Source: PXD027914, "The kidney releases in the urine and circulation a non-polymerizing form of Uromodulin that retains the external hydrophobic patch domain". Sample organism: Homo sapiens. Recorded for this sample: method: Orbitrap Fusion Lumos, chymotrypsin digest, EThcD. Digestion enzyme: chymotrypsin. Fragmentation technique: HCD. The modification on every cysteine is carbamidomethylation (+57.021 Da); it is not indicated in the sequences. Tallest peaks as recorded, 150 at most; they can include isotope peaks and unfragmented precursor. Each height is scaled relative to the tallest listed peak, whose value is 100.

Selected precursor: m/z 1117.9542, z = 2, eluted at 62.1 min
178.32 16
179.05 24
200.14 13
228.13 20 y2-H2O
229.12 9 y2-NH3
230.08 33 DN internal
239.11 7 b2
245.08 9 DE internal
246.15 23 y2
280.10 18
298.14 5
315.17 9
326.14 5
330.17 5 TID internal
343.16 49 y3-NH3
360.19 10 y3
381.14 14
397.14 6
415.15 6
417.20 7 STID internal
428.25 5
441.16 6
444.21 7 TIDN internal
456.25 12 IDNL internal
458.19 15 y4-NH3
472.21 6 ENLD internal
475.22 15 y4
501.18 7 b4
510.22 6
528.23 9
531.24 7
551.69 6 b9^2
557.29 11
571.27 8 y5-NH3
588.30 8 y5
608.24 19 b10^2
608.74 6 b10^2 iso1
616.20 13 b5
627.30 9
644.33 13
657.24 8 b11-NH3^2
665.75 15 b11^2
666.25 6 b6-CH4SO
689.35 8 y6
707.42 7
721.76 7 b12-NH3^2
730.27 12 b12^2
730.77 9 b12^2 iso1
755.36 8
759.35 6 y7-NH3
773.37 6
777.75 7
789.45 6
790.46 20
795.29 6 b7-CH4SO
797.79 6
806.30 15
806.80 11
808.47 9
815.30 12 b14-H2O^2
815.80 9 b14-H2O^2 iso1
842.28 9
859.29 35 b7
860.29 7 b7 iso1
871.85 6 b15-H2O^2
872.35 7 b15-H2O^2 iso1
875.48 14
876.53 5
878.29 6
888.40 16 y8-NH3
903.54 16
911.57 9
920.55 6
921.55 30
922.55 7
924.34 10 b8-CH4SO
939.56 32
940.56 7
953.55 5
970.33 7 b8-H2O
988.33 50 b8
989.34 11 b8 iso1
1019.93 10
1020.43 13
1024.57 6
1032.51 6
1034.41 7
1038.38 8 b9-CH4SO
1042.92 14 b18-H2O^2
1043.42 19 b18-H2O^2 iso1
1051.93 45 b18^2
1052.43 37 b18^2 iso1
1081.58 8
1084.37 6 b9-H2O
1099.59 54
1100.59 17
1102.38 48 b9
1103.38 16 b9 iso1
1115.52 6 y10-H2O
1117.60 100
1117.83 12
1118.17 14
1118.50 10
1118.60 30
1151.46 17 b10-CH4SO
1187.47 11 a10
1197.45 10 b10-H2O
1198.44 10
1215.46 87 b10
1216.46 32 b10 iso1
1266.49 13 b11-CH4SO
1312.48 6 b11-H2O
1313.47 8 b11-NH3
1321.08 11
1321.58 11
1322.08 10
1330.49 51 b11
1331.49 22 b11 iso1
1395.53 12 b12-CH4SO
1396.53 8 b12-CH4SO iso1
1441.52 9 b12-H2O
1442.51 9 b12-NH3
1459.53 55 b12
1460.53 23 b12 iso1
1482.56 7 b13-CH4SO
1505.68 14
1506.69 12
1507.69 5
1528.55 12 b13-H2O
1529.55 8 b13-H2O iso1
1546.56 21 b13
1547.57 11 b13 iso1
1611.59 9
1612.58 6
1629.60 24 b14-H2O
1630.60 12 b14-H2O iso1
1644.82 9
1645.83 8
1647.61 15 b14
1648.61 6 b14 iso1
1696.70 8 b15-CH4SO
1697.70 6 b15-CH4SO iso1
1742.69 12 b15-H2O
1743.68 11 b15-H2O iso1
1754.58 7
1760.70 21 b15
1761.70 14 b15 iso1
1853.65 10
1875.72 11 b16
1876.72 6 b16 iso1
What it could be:
1. HTM(+15.99)DDNEENLDESTIDNLN (99%)
Calculated mass: 2233.8917 Da | Error: +1.0 ppm | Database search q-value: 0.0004 | From protein: Glutaminyl-peptide cyclotransferase (QPCT, Q16769) | Position in protein: 330-348 | Protein's organism: Homo sapiens | Neutral mass: 2233.894 Da | Specificity: one end was not made by the enzyme | Stretches of unproven order: H1-T2, M3-D4, N6-E7